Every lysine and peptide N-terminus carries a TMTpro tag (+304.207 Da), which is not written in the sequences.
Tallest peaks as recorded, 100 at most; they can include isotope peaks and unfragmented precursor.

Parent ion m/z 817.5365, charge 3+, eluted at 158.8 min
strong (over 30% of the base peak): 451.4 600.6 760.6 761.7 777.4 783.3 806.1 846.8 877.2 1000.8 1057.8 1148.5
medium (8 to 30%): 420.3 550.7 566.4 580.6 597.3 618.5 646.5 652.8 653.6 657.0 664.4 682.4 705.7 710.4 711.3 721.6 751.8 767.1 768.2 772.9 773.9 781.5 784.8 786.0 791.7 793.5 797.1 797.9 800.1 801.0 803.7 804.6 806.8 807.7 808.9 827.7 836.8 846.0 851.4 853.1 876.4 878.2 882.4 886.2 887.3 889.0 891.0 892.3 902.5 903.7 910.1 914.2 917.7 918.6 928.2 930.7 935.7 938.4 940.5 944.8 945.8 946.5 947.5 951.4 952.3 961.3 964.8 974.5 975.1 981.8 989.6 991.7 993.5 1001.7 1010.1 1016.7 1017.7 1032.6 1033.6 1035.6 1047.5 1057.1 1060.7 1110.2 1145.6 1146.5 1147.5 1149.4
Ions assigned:
mz,ion
451.4,y1 +K
760.6,y4 +PIV
710.4,y7^2 +LLK
618.5,b3 +ITV
917.7,b5 +WL
1032.6,b6 +D
951.4,b11^2
1000.8,b12^2 +V
600.6,b3-18
1033.6,b6+i
Candidates:
* ITVWLDLLKPIVK 99%
Formula: C100[13C]21H203N19[15N]6O26 | Calculated monoisotopic mass: 2449.5858 Da | Matched intensity: 13% | Cleavages seen: 6 of 12 | Protein: FERM, ARHGEF and pleckstrin domain-containing protein 1 (FARP1, Q9Y4F1) | Protein positions: 91-103 | Residues whose order the peaks leave open: I1-V3, W4-L5, L7-K9, P10-I11

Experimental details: The sample comes from Homo sapiens. Experimental condition: strain: HEK293T; material: cultured cells; extract: AHA-labelled newly synthesized proteins, streptavidin enrichment. Digestion: trypsin. MS/MS on Orbitrap Fusion Lumos, fragmentation by CID. Low-resolution MS/MS; allow 0.5 m/z on fragment masses.